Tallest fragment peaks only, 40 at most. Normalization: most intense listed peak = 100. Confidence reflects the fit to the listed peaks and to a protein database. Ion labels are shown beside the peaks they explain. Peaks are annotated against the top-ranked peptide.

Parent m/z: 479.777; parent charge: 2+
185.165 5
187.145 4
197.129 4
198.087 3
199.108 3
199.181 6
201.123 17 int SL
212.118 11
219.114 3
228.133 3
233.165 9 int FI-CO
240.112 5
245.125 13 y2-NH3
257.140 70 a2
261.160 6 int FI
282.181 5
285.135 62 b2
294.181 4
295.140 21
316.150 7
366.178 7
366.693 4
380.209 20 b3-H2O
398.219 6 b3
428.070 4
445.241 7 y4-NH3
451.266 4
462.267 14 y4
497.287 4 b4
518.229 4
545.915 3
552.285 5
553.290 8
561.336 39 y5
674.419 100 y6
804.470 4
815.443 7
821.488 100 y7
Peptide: HFIVSLSR - 0.99
Calculated monoisotopic mass: 957.5396 Da; Intensity explained: 78%; Bond coverage: 4 of 7; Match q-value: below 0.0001; Organism: Chlorobaculum tepidum

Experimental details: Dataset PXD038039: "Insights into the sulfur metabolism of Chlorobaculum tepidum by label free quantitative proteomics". The sample was prepared from Chlorobaculum tepidum TLS. Sample conditions: material: whole cell lysate; time: 40 hours post incubation. Enzymatic digestion was performed using trypsin. Method used for fragmentation: HCD.